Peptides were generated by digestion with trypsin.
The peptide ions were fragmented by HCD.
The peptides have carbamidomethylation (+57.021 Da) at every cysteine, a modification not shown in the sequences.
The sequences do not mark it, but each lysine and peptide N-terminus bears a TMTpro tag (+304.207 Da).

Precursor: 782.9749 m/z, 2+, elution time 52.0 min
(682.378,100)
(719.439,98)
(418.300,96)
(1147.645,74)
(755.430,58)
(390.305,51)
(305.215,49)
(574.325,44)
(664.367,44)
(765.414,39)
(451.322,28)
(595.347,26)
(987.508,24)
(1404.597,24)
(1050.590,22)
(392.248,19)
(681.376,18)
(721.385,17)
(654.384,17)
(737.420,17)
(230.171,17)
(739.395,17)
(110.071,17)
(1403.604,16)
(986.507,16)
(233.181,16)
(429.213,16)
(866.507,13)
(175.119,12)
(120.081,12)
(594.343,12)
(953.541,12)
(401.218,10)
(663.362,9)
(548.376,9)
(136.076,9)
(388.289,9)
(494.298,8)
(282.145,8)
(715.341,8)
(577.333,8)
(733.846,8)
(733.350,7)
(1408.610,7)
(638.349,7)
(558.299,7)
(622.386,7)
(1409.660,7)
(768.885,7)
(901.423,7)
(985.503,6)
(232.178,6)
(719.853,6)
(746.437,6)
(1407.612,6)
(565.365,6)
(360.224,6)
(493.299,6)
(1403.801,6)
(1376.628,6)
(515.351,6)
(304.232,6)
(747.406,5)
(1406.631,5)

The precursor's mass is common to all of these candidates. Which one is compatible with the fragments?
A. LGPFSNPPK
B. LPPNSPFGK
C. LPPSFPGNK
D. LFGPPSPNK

LPPSFPGNK (C).

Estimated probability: 99%
Assigned peaks:
* 120.081 = immonium F
* 282.145 = internal PPS
* 305.215 = intact tag
* 360.224 = y4^2
* 390.305 = a1
* 418.300 = b1
* 429.213 = internal PPSF
* 451.322 = y1
* 515.351 = b2
* 565.365 = y2
* 574.325 = y8^2
* 622.386 = y3
* 719.439 = y4
* 866.507 = y5
* 953.541 = y6
* 1050.590 = y7
* 1147.645 = y8